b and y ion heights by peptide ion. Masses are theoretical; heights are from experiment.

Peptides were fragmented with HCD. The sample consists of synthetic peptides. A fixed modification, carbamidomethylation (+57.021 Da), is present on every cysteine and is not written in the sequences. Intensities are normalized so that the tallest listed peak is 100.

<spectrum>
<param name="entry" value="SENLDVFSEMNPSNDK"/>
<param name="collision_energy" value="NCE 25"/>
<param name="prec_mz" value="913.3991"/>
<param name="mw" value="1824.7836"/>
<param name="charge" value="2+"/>
<mz_values>147.113 217.082 262.140 331.125 376.183 444.209 463.215 559.236 560.267 658.304 674.310 805.351 892.405 934.393 1021.425 1152.488 1168.494 1266.531 1267.562 1382.589 1495.673</mz_values>
<intensity_values>3 9 7 29 5 16 4 30 67 38 26 41 5 17 72 6 100 10 32 34 5</intensity_values>
<ann>"y1" "b2" "y2" "b3" "y3" "b4" "y4" "b5" "y5" "b6" "y6" "y7" "b8" "y8" "y9" "b10" "y10" "b11" "y11" "y12" "y13"</ann>
</spectrum>

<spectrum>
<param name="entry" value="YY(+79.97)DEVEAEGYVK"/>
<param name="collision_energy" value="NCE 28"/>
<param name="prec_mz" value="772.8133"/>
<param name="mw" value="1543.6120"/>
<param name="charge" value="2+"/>
<mz_values>147.113 246.181 407.100 409.245 466.266 522.127 595.309 651.170 666.346 750.238 795.388 879.281 894.457 1023.499 1136.382 1138.526 1381.556</mz_values>
<intensity_values>21 16 78 4 26 48 21 51 38 18 88 5 58 23 8 100 30</intensity_values>
<ann>"y1" "y2" "b2" "y3" "y4" "b3" "y5" "b4" "y6" "b5" "y7" "b6" "y8" "y9" "b9" "y10" "y11"</ann>
</spectrum>

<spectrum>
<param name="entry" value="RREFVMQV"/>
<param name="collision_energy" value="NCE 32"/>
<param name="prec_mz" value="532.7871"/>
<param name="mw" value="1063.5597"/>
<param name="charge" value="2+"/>
<mz_values>118.086 246.145 295.164 313.210 344.698 377.185 410.218 442.252 474.248 476.254 589.320 623.322 688.389 819.429 908.466 947.488</mz_values>
<intensity_values>12 22 16 22 28 13 62 6 100 4 4 4 12 20 5 2</intensity_values>
<ann>"y1" "y2" "b4++" "b2" "b5++" "y3" "b6++" "b3" "b7++" "y4" "b4" "y5" "b5" "b6" "y7" "b7"</ann>
</spectrum>

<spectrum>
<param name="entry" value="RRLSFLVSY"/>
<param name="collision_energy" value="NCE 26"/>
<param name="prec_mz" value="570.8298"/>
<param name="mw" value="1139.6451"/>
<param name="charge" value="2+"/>
<mz_values>182.081 269.113 313.210 330.701 368.182 387.243 426.294 436.777 480.293 773.478 872.547 984.551</mz_values>
<intensity_values>35 70 6 4 8 31 3 100 79 8 14 2</intensity_values>
<ann>"y1" "y2" "b2" "b5++" "y3" "b6++" "b3" "b7++" "b8++" "b6" "b7" "y8"</ann>
</spectrum>

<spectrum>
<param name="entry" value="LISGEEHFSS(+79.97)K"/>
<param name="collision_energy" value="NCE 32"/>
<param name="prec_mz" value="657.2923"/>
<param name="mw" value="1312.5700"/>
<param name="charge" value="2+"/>
<mz_values>147.113 227.175 314.207 685.271 766.373 913.441 1000.377 1087.409</mz_values>
<intensity_values>11 100 16 13 15 26 10 81</intensity_values>
<ann>"y1" "b2" "b3" "y5" "b7" "b8" "y8" "y9"</ann>
</spectrum>

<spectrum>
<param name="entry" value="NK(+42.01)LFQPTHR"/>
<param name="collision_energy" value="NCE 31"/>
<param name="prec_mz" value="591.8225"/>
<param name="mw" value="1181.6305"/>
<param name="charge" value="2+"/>
<mz_values>175.119 285.156 312.178 398.240 413.226 449.748 510.278 534.801 545.308 638.337 673.367 785.405 898.489</mz_values>
<intensity_values>12 100 2 36 2 2 70 9 7 31 2 85 88</intensity_values>
<ann>"y1" "b2" "y2" "b3" "y3" "y7++" "y4" "y8++" "b4" "y5" "b5" "y6" "y7"</ann>
</spectrum>

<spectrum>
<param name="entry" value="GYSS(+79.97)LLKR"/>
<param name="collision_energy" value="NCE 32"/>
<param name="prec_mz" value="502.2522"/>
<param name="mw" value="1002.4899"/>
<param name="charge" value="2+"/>
<mz_values>175.119 221.092 303.214 308.124 348.694 392.210 416.298 473.742 529.382 696.380 783.412</mz_values>
<intensity_values>100 92 47 13 5 4 58 14 42 15 20</intensity_values>
<ann>"y1" "b2" "y2" "b3" "y5++" "y6++" "y3" "y7++" "y4" "y5" "y6"</ann>
</spectrum>

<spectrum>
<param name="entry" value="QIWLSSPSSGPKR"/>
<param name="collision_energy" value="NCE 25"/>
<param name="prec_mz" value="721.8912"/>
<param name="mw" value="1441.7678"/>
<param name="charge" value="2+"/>
<mz_values>175.119 242.150 428.229 541.313 601.320 628.345 657.862 715.377 728.405 815.437 902.469 1015.553 1201.632</mz_values>
<intensity_values>9 41 32 20 78 6 6 6 63 34 100 41 74</intensity_values>
<ann>"y1" "b2" "b3" "b4" "y11++" "b5" "y12++" "b6" "y7" "y8" "y9" "y10" "y11"</ann>
</spectrum>

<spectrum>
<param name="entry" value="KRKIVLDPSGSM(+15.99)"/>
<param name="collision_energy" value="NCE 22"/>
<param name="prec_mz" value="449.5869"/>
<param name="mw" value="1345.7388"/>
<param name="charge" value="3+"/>
<mz_values>166.053 253.085 310.107 313.229 369.771 427.285 475.811 494.192 519.327 547.838 591.354 853.562</mz_values>
<intensity_values>76 19 5 3 6 26 2 5 13 54 100 3</intensity_values>
<ann>"y1" "y2" "y3" "b5++" "b6++" "b7++" "b8++" "y5" "b9++" "b10++" "b11++" "b7"</ann>
</spectrum>

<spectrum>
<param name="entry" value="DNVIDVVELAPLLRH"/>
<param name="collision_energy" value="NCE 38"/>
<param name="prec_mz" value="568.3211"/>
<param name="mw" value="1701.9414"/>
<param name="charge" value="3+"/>
<mz_values>156.077 230.077 312.178 318.203 329.146 353.722 425.262 442.230 474.785 524.319 538.346 557.257 635.399 656.325 706.436 755.393 819.520 884.436 948.562 1047.631 1146.699 1261.726</mz_values>
<intensity_values>7 100 5 16 20 3 8 2 1 2 7 2 79 4 36 1 23 1 24 12 2 3</intensity_values>
<ann>"y1" "b2" "y2" "y5++" "b3" "y6++" "y3" "b4" "y8++" "y9++" "y4" "b5" "y5" "b6" "y6" "b7" "y7" "b8" "y8" "y9" "y10" "y11"</ann>
</spectrum>

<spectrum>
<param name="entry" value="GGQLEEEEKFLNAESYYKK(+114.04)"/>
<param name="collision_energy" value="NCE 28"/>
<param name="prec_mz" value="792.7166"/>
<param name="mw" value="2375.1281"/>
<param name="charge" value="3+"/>
<mz_values>115.050 243.109 261.156 356.193 389.251 485.235 500.733 501.748 552.314 558.770 614.278 615.312 630.809 687.830 688.846 715.377 723.349 743.321 752.893 802.409 817.415 872.363 881.936 931.452 946.457 994.450 1000.458 1002.489 1010.979 1058.497 1067.521 1116.532 1131.550 1147.527 1229.616 1260.611 1374.654 1376.684 1445.691</mz_values>
<intensity_values>19 100 35 21 42 19 3 4 42 3 8 3 2 6 4 31 11 7 12 80 17 10 18 54 43 3 11 78 75 4 49 47 7 28 12 16 4 10 3</intensity_values>
<ann>"b2" "b3" "y1" "b4" "y2" "b5" "b9++" "y7++" "y3" "y8++" "b6" "y9++" "b11++" "b12++" "y10++" "y4" "b13++" "b7" "y11++" "y5" "y12++" "b8" "y13++" "y6" "y14++" "b17++" "b9" "y7" "y15++" "b18++" "y16++" "y8" "y17++" "b10" "y9" "b11" "b12" "y10" "b13"</ann>
</spectrum>

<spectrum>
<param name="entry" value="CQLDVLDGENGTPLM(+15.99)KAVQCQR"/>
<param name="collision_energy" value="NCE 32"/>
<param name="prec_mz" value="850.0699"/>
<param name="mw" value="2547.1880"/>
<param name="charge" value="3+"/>
<mz_values>175.119 289.096 303.178 402.181 463.208 517.208 591.267 616.276 623.823 690.335 759.879 761.372 824.401 844.387 852.911 889.467 901.408 910.425 966.967 1016.501 1074.015 1123.516 1130.557 1246.640</mz_values>
<intensity_values>10 100 5 28 8 36 22 18 30 16 14 30 8 23 34 21 8 31 49 16 30 5 30 35</intensity_values>
<ann>"y1" "b2" "y2" "b3" "y3" "b4" "y4" "b5" "y10++" "y5" "y13++" "y6" "y14++" "b7" "y15++" "y7" "b8" "y16++" "y17++" "y18++" "y19++" "b20++" "y20++" "y10"</ann>
</spectrum>